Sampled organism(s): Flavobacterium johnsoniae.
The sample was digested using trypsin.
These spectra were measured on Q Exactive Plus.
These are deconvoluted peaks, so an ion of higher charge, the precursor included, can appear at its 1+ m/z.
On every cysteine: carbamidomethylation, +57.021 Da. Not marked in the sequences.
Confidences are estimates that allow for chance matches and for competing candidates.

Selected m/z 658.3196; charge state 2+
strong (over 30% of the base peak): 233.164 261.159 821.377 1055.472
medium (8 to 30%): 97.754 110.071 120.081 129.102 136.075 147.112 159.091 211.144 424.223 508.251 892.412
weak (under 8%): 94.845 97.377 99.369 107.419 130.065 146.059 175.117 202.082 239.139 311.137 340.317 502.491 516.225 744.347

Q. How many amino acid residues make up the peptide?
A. The peptide has 11 residues.

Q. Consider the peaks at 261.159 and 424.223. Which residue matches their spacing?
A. A residue mass of 163.063, that of tyrosine (Y), matches the observed gap of 163.064.

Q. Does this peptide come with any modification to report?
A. No, none to report.

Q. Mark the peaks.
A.
* 175.117 = y1
* 508.251 = y4
* 821.377 = y7
* 892.412 = y8
* 1055.472 = y9
* 261.159 = b2
* 424.223 = b3
* 233.164 = a2
* 311.137 = internal FY
* 120.081 = immonium F
* 136.075 = immonium Y

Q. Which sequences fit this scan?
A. IFYAPTDGFER - 99%

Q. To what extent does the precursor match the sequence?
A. The error is +0.1 ppm, given a calculated m/z of 658.3195.

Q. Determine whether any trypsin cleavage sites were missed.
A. The peptide contains none.